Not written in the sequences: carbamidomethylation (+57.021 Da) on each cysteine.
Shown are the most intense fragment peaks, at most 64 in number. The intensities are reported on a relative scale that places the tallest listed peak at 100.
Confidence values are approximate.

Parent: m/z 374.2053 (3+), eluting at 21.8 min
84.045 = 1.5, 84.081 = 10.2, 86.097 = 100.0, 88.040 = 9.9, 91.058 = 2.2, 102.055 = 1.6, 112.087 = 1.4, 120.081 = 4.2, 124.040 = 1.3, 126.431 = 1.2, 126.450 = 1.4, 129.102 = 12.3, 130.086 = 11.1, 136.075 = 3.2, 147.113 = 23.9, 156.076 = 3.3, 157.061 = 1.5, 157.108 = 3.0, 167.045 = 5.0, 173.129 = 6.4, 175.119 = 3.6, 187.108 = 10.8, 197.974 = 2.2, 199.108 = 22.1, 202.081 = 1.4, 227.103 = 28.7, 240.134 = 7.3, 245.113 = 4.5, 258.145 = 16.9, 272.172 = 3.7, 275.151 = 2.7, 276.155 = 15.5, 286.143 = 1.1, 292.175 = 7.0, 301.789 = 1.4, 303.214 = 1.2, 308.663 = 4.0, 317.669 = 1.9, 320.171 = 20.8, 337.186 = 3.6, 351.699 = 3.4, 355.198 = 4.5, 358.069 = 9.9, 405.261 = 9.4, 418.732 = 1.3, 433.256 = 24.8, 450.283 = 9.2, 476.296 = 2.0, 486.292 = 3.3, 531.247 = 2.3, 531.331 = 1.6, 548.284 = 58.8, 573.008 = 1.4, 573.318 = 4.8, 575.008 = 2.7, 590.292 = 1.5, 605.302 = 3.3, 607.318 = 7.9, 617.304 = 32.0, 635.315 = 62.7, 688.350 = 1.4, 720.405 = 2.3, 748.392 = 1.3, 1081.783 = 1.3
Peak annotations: 147.113 = y1 | 276.155 = y2 | 187.108 = y3²⁺ | 486.292 = y4 | 573.318 = y5 | 688.350 = y6 | 320.171 = b2 | 433.256 = b3 | 548.284 = b4 | 635.315 = b5 | 748.392 = b6 | 129.102 = y1-H2O | 130.086 = y1-NH3 | 258.145 = y2-H2O | 355.198 = y3-H2O | 617.304 = b5-H2O | 292.175 = a2 | 405.261 = a3 | 607.318 = a5 | 720.405 = a6 | 199.108 = int PE-CO | 227.103 = int PE | 84.045 = immonium E-H2O | 84.081 = immonium K-NH3 | 86.097 = immonium L/I | 88.040 = immonium D | 102.055 = immonium E | 112.087 = immonium R-NH3 | 136.075 = immonium Y
Putative peptide: RYLDSLPEK 99%
Formula: C50H81N13O16; Calculated mass: 1119.5924 Da; Precursor error: +1.5 ppm; Share of listed intensity explained: 83%; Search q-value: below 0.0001; Source protein: Non-repetitive nucleoporin (SMACR_01145, A0A8S8ZP08); Position in protein: 28-36; Neutral mass: 1119.594 Da; Order not shown by the fragments: R1-Y2

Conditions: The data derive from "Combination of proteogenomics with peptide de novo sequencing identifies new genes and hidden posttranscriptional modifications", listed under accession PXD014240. Source species: Sordaria macrospora. Recorded for this sample: strain: R19027 (wild type); genotype: wild type; genome: PRJNA391581; material: mycelium; time: 7 days; medium: BMM liquid medium; method: trypsin digestion, pH 8. Proteins were digested with trypsin.